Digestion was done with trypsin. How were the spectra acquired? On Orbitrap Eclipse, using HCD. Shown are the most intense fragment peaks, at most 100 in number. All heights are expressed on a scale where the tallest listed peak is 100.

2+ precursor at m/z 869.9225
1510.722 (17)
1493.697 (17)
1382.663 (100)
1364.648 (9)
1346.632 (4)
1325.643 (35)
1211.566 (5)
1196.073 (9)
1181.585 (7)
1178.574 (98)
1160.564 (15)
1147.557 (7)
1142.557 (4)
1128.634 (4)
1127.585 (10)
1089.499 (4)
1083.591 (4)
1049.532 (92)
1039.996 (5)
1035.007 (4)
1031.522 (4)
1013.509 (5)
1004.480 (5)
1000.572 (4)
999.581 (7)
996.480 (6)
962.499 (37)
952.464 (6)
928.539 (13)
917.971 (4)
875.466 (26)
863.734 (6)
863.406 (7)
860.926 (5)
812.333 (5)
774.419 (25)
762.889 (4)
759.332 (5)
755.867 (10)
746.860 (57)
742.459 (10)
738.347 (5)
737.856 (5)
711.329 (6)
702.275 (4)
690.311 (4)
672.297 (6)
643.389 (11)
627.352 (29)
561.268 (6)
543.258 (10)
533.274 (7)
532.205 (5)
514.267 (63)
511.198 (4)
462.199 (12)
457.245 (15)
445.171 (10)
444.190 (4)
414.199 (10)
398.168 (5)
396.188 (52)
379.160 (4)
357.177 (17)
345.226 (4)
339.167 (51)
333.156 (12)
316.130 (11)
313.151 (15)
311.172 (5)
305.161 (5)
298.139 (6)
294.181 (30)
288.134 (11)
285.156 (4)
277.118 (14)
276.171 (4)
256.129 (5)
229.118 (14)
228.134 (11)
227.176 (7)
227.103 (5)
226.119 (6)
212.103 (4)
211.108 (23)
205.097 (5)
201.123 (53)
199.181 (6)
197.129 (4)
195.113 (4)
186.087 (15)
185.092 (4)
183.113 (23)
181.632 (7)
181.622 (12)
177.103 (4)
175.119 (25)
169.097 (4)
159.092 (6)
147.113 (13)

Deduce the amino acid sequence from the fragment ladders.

Precursor: m/z 869.9225; charge: 2+; neutral mass: 1737.830 Da.

y ladder as read from the C-terminus, with water plus a proton (19.018) as the base:
y1 147.113: +128.095 = K
y2 294.181: +147.068 = F
y3 457.245: +163.064 = Y
y4 514.267: +57.022 = G
y5 627.352: +113.085 = L/I
y6 774.419: +147.067 = F
y7 875.466: +101.047 = T
y8 962.499: +87.033 = S
y9 1049.532: +87.033 = S
y10 1178.574: +129.042 = E
y11 1325.643: +147.069 = F
y12 1382.663: +57.020 = G
y13 1510.722: +128.059 = Q
MH+ exceeds the last y ion by 228.12, corresponding to a gap, perhaps D + L/I, or E + V

Beginning at a proton (1.007), read the b ions from the N-terminus:
b2 229.118: +228.111 = a gap, perhaps D + L/I, or E + V, or M + P
b3 357.177: +128.059 = Q
b4 414.199: +57.022 = G
b5 561.268: +147.069 = F
b6 690.311: +129.043 = E

From these steps alone: [228.111]QGFESSTFLGYFK. L = Leu or Ile.

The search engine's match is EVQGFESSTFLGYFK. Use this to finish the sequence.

EV weighs 228.111, for the gap of 228.111.
The whole peptide comes to 1737.825 Da, against 1737.830 measured.

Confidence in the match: 0.99
Peak labels: 147.113 is y1+, 177.103 is GF-CO internal, 186.087 is QG internal, 201.123 is a2+, 205.097 is GF internal, 211.108 is b2-H2O+, 228.134 is VQ internal, 229.118 is b2+, 276.171 is y2-H2O+, 277.118 is FE internal, 285.156 is VQG internal, 294.181 is y2+, 333.156 is QGF internal, 339.167 is b3-H2O+, 357.177 is b3+, 396.188 is b4-H2O+, 414.199 is b4+, 457.245 is y3+, 462.199 is QGFE internal, 514.267 is y4+, 533.274 is a5+, 543.258 is b5-H2O+, 561.268 is b5+, 627.352 is y5+, 672.297 is b6-H2O+, 690.311 is b6+, 746.860 is y13-H2O++, 755.867 is y13++, 759.332 is b7-H2O+, 774.419 is y6+, 875.466 is y7+, 962.499 is y8+, 1031.522 is y9-H2O+, 1049.532 is y9+, 1160.564 is y10-H2O+, 1178.574 is y10+, 1325.643 is y11+, 1364.648 is y12-H2O+, 1382.663 is y12+, 1493.697 is y13-NH3+, 1510.722 is y13+